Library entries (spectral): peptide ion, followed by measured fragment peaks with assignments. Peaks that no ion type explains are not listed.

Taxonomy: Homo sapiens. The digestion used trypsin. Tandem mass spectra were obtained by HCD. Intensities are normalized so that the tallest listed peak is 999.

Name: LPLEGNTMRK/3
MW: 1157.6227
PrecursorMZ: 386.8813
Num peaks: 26
129.102 426 y1-H2O
130.086 171 y1-NH3
147.113 284 y1
183.149 999 a2
211.144 407 b2
215.139 289 LE-CO internal
225.123 162 LE-H2O internal
243.133 190 LE internal
268.154 72 y4(2+)
303.214 96 y2
340.186 121 PLE internal
349.187 258 y9(3+)
353.686 162 y6(2+)
397.208 73 PLEG internal
409.202 258 y7-H2O(2+)
418.206 198 y7(2+)
434.253 199 y3
474.749 304 y8(2+)
523.275 150 y9(2+)
535.301 207 y4
689.344 115 y6-NH3
706.365 762 y6
817.396 120 y7-H2O
818.383 136 y7-NH3
835.408 858 y7
948.492 313 y8
Assignment confidence: confident

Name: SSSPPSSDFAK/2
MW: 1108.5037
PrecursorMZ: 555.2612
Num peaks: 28
129.103 39 y1-H2O
130.087 39 y1-NH3
147.077 62 a2
147.113 55 y1
157.061 122 b2-H2O
157.098 173 SP-CO internal
167.082 58 SP-H2O internal
175.072 65 b2
185.093 146 SP internal
218.150 34 y2
244.094 158 b3-H2O
365.219 77 y3
376.186 156 y7(2+)
387.151 37 PSSD internal
415.704 11 y8-H2O(2+)
424.712 999 y8(2+)
459.223 229 y9-H2O(2+)
468.230 36 y9(2+)
480.244 12 y4
484.207 63 PPSSD internal
567.277 49 y5
605.258 35 PSSDFA internal
654.313 141 y6
733.352 18 y7-H2O
751.364 913 y7
830.403 18 y8-H2O
848.419 408 y8
935.456 88 y9
Assignment confidence: confident

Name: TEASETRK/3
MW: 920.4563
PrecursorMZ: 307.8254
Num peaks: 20
101.107 50 imm(K)
102.055 371 imm(E)
112.087 132 imm(R-NH3)
129.102 999 y1-H2O
130.086 349 y1-NH3
147.112 419 y1
203.102 541 a2
213.087 81 b2-H2O
231.097 175 b2
258.148 196 y4-H2O(2+)
301.666 117 y5-H2O(2+)
303.214 82 y2
310.671 639 y5(2+)
337.184 143 y6-H2O(2+)
346.190 651 y6(2+)
401.705 500 y7-H2O(2+)
404.259 406 y3
533.302 280 y4
602.322 79 y5-H2O
620.336 489 y5
Assignment confidence: confident

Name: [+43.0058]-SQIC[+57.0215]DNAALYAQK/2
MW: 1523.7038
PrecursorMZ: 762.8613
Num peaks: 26
101.071 512 imm(Q)
129.102 174 y1-H2O
130.086 157 y1-NH3
136.075 183 imm(Y)
143.082 76 AA internal
147.113 394 y1
200.103 140 AQ internal
241.093 999 b2-H2O
257.124 117 NAA internal
257.160 116 y2-H2O
258.145 139 y2-NH3
259.103 473 b2
275.172 212 y2
329.180 124 y3-NH3
344.192 86 a3
346.208 471 y3
372.187 231 b3
509.272 492 y4
689.333 86 y12-NH3(2+)
693.395 231 y6
832.323 186 b7
878.475 167 y8
993.499 340 y9
1153.530 824 y10
1266.610 181 y11
1267.619 209 y11 M+1
Assignment confidence: confident